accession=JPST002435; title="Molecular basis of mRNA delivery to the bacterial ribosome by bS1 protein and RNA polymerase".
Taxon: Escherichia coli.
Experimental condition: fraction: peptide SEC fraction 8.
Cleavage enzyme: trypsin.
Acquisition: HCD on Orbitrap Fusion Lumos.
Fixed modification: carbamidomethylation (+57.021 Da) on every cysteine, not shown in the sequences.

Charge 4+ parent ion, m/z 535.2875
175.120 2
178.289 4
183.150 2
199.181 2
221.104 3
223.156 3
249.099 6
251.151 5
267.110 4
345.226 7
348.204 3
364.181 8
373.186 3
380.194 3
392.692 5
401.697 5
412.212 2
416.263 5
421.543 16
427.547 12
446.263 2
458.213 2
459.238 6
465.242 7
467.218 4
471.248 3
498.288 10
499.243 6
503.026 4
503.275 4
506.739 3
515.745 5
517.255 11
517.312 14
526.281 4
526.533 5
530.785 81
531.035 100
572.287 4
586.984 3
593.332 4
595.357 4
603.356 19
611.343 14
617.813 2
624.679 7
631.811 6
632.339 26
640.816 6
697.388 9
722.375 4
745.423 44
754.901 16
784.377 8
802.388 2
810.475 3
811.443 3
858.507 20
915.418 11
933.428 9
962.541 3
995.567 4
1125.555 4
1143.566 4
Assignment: EHIHIDGMPLHIIDTAGLR, probability 0.99
Modifications: none; Chemical formula: C94H152N28O27S; Precursor mass error: +5.0 ppm; Explained intensity: 86%; Bond coverage: 17 of 18; Organism: Escherichia coli; Residues the ladder does not order: G17-L18
Ions assigned:
175.120 2 y1
178.289 4 n/a
183.150 2 n/a
199.181 2 n/a
221.104 3 n/a
223.156 3 internal-HI-CO
249.099 6 b2-H2O
251.151 5 internal-HI
267.110 4 b2
345.226 7 y3
348.204 3 internal-PLH
364.181 8 b6-H2O++
373.186 3 b6++
380.194 3 b3
392.692 5 b7-H2O++
401.697 5 b7++
412.212 2 n/a
416.263 5 y4
421.543 16 n/a
427.547 12 b11+++
446.263 2 n/a
458.213 2 b8-H2O++
459.238 6 n/a
465.242 7 b12+++
467.218 4 b8++
471.248 3 n/a
498.288 10 y9++
499.243 6 b4-H2O
503.026 4 y18++++
503.275 4 y18++++ 13C
506.739 3 b9-H2O++
515.745 5 b9++
517.255 11 b4
517.312 14 y5
526.281 4 n/a
526.533 5 n/a
530.785 81 precursor-H2O++++
531.035 100 precursor-NH3++++
572.287 4 b10++
586.984 3 y16+++
593.332 4 n/a
595.357 4 n/a
603.356 19 y11++
611.343 14 n/a
617.813 2 n/a
624.679 7 y17+++
631.811 6 b11-H2O++
632.339 26 y6
640.816 6 b11++
697.388 9 y13++
722.375 4 n/a
745.423 44 y7
754.901 16 y14++
784.377 8 b7-H2O
802.388 2 b7
810.475 3 n/a
811.443 3 y15++
858.507 20 y8
915.418 11 b8-H2O
933.428 9 b8
962.541 3 n/a
995.567 4 y9
1125.555 4 b10-H2O
1143.566 4 b10